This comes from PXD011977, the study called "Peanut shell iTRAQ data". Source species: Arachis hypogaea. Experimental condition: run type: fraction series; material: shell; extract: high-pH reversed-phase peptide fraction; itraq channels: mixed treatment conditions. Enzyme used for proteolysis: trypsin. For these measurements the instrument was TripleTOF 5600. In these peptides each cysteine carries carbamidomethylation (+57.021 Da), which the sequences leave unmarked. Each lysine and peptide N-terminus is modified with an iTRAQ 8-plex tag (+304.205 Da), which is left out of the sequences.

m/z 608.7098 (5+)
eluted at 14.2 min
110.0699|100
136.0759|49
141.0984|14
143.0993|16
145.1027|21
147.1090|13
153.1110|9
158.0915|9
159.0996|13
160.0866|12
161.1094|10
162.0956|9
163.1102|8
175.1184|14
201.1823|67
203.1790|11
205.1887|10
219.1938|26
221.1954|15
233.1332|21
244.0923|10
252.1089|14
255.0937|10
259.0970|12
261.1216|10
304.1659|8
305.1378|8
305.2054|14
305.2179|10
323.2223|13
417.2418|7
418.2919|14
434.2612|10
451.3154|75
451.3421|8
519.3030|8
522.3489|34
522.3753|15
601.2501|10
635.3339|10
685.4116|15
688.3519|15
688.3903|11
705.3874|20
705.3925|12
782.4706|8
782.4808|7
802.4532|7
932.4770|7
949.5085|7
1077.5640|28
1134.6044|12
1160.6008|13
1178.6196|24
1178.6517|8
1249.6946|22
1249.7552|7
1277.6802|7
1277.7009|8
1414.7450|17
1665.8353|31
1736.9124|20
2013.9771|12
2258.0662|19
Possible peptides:
* ERDIMQTVHHNAYDQDPYAK | 99%
Modifications: only the fixed ones; Calculated mass: 3038.5130 Da; Precursor error: -0.1 ppm; Explained intensity: 51%; Bonds covered: 13 of 19
Peak labels: 451.32 y1, 522.35 y2, 685.41 y3, 782.47 y4, 434.26 b1, 705.39 b3, 949.51 b5, 1077.56 b6, 1178.62 b7, 1277.68 b8, 1414.75 b9, 1665.84 b11, 1736.91 b12, 2258.07 b16, 688.35 b3-NH3, 932.48 b5-NH3, 1160.60 b7-H2O, 1249.69 a8, 244.09 internal DQ, 252.11 internal HN, 261.12 internal PY, 110.07 imm. H, 136.08 imm. Y